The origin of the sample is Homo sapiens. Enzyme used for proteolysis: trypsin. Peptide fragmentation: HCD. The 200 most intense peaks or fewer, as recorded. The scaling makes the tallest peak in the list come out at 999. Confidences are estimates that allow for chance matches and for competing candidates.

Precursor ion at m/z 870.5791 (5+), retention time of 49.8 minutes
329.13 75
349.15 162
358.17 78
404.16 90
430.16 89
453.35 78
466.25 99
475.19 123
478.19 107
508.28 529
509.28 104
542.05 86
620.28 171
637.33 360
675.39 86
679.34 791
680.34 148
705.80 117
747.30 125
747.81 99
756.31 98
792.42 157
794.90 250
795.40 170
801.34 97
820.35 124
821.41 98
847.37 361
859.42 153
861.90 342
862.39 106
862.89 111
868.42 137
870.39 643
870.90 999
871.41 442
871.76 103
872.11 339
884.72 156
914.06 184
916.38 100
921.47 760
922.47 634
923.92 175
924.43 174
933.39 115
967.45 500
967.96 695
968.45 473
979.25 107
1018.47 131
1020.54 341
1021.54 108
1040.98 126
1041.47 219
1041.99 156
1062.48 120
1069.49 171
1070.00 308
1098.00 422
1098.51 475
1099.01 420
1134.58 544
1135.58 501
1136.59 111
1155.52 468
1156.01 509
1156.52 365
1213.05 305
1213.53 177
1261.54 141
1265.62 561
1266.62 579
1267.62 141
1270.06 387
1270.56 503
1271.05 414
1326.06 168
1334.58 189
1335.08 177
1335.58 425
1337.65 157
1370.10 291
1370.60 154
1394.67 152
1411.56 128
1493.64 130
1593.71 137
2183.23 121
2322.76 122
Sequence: YNAESTERESQDTVAENDDGGFSEEWEAQRDSHLGPHR (prob. 0.90)
Modifications: none; Calculated mass: 4347.8562 Da; Error: +0.7 ppm; Bonds covered: 18 of 37; Organism: Homo sapiens; Observed mass: 4347.859 Da
Peak annotations:
349.15: b3
430.16: AEND internal
466.25: y4
478.19: b4
637.33: y11^2+
705.80: b12^2+
747.30: b13-H2O^2+
747.81: b13-H2O^2+ M+1
756.31: b13^2+
794.90: y13^2+
795.40: y13^2+ M+1
859.42: y14^2+
923.92: y15^2+
924.43: y15^2+ M+1
933.39: b8-H2O
967.45: y16^2+
967.96: y16^2+ M+1
1040.98: y17^2+
1069.49: y18^2+
1070.00: y18^2+ M+1
1098.00: y19^2+
1098.51: y19^2+ M+1
1099.01: y19^2+ M+2
1155.52: y20^2+
1213.05: y21^2+
1261.54: y22-NH3^2+
1270.06: y22^2+
1270.56: y22^2+ M+1
1271.05: y22^2+ M+2
1326.06: y23-NH3^2+
1334.58: y23^2+
1335.08: y23^2+ M+1
1335.58: y23^2+ M+2
1370.10: y24^2+
1370.60: y24^2+ M+1
1493.64: b13-H2O